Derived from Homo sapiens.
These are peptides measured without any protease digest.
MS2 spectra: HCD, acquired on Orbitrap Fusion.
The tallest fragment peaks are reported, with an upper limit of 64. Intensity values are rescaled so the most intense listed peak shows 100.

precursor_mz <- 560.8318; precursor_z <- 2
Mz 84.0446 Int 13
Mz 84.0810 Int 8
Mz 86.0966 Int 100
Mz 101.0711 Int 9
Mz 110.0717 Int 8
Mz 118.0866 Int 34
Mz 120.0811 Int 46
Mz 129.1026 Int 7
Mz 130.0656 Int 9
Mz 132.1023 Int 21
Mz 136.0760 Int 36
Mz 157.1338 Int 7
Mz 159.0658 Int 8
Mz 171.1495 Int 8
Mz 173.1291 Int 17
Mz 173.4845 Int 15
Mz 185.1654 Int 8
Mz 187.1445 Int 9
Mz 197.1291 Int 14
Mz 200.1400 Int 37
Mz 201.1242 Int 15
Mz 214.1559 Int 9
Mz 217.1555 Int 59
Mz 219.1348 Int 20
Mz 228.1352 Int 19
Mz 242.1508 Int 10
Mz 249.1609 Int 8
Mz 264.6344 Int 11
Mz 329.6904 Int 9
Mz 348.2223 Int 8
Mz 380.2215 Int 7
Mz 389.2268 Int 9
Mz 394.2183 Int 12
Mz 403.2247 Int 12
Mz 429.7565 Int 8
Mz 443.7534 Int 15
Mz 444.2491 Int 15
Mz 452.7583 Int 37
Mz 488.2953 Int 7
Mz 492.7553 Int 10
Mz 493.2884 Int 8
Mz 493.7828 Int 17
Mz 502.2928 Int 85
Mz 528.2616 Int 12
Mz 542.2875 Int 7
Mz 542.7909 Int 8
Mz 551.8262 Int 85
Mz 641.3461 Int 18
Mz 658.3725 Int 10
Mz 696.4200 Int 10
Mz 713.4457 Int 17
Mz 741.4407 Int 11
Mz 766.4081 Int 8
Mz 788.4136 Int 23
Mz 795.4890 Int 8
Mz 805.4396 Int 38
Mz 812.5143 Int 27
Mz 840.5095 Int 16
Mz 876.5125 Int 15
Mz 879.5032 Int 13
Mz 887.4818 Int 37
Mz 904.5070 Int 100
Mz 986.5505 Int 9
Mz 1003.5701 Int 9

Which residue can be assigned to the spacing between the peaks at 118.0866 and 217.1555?
Measured gap 99.0689 versus residue mass 99.0684: a match to valine (V).

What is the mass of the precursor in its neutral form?
1119.649 Da, from (m/z − 1.00728) × 2.

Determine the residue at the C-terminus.
V (valine).

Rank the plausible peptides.
QLM[+15.9949]RLFVVV [99%]

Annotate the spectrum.
Imm-Q-NH3 = 84.04 | Imm-L/I = 86.10 | a1 = 101.07 | y1 = 118.09 | Imm-F = 120.08 | a2 = 214.16 | y2 = 217.16 | b2 = 242.15 | b4-NH3²⁺ = 264.63 | b5²⁺ = 329.69 | b6-H2O²⁺ = 394.22 | b6²⁺ = 403.22 | b7-H2O²⁺ = 443.75 | b7-NH3²⁺ = 444.25 | b7²⁺ = 452.76 | b8-H2O²⁺ = 493.29 | b8-NH3²⁺ = 493.78 | b8²⁺ = 502.29 | b4-NH3 = 528.26 | prec-H2O²⁺ = 551.83 | b5-NH3 = 641.35 | b5 = 658.37 | b6-CH4SO = 741.44 | b6-NH3 = 788.41 | b6 = 805.44 | b7-CH4SO = 840.51 | a7 = 876.51 | b7-NH3 = 887.48 | b7 = 904.51 | b8-NH3 = 986.55 | b8 = 1003.57

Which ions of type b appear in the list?
b2, b5, b6, b7 and b8.